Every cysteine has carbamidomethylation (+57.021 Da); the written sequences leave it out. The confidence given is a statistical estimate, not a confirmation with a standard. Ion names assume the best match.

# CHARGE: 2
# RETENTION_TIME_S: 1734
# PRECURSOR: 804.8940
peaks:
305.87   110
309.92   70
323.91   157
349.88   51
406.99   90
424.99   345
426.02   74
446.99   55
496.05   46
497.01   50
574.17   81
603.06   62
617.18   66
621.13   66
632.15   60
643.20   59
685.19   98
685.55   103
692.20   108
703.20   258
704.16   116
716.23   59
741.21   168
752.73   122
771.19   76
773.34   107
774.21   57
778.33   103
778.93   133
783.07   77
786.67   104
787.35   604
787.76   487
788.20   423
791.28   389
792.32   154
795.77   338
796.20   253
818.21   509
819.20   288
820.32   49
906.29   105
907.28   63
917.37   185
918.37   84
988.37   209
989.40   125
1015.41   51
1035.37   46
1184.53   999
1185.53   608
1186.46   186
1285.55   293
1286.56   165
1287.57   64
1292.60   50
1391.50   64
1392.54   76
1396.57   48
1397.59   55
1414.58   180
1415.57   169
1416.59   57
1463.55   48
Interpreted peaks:
ion	m/z
y6	574.17
y7 +E	703.20
y8 +N[Deamidated]	818.21
y9 +V	917.37
y10 +A	988.37
y12 +PV	1184.53
y13 +T	1285.55
y13++	643.20
y14 +E	1414.58
b3 +GHE	323.91
b4 +T	424.99
b6 +PV	621.13
b7 +A	692.20
b8 +V	791.28
b9 +N[Deamidated]	906.29
b10 +E	1035.37
b13 +AAD	1292.60
b14 +V	1391.50
y7-H2O	685.19
y14-H2O	1396.57
y14-NH3	1397.59
b3-H2O	305.87
b4-H2O	406.99
b6-H2O	603.06
b8-H2O	773.34
precursor-H2O++	795.77
b4 isotope	426.02
y7 isotope	704.16
b8-H2O isotope	774.21
b8 isotope	792.32
y8 isotope	819.20
b9 isotope	907.28
y9 isotope	918.37
y10 isotope	989.40
y12 isotope	1185.53
y13 isotope	1286.56
y14 isotope	1415.57
Top hit: GHETPVAVN[Deamidated]EAADVAK
How sure: confident
Chemical formula: C68H109N19O26
Monoisotopic mass: 1607.7791 Da
Error: -3.5 ppm
Share of listed intensity explained: 66%
Cleavages seen: 10 of 15
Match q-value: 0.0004
Order taken from the database: G1-H2, P5-V6, A11-D13, A15-K16

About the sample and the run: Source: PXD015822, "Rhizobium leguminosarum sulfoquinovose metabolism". The biological material was derived from Rhizobium cf. leguminosarum. Recorded for this sample: material: whole cell lysate; treatment: sulfoquinovose. Proteins were cut into peptides with trypsin. Spectra were recorded on LTQ Orbitrap Elite using CID fragmentation. The fragment scans are low resolution (about ±0.5 m/z).